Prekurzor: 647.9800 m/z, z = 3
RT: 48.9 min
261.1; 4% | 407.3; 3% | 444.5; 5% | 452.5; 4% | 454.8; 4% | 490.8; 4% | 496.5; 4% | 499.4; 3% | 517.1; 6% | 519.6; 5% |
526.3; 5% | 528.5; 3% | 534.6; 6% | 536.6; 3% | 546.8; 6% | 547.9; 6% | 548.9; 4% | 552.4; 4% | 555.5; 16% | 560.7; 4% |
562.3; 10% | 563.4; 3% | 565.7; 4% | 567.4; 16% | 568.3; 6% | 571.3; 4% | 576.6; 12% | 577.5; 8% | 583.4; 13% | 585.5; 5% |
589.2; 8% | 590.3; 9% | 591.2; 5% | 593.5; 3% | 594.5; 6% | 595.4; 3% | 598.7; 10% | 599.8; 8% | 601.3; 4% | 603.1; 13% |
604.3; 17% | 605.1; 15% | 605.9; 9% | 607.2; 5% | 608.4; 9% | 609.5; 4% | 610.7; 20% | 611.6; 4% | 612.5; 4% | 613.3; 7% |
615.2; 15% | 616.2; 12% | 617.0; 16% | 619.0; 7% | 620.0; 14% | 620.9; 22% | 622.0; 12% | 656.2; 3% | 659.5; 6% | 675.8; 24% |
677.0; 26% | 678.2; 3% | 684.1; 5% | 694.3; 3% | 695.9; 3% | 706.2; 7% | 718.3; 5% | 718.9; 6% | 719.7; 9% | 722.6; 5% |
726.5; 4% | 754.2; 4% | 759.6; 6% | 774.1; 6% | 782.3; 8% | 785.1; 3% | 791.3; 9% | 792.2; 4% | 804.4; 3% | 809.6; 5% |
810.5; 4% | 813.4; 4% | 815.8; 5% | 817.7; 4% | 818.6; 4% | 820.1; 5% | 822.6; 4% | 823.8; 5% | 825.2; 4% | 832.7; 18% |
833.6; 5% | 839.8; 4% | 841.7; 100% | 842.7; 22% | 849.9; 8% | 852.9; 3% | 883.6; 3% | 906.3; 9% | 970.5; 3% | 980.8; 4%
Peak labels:
407.3 y3
598.7 y11²⁺
677.0 y13²⁺
841.7 y16²⁺
261.1 b2
590.3 b5
567.4 b11²⁺
562.3 a5
610.7 y17³⁺ or b12²⁺
791.3 y15²⁺ or y7-H2O
Rank 1: LM[Oxidation]TEVVGTGTKSAEDMTR (0.99)
PTMs: oxidation on M2; Share of listed intensity explained: 25%; Observed mass: 1940.918 Da

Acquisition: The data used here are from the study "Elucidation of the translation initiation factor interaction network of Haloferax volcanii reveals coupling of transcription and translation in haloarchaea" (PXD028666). Sample organism: Haloferax volcanii. Recorded for this sample: material: cytoplasmic extract, nickel affinity eluate; extract: His6-tag co-affinity isolation, tryptic digest. Digest: trypsin. Mass spectrometer LTQ Orbitrap Velos, fragmentation CID. Fragment m/z values are accurate only to about 0.5.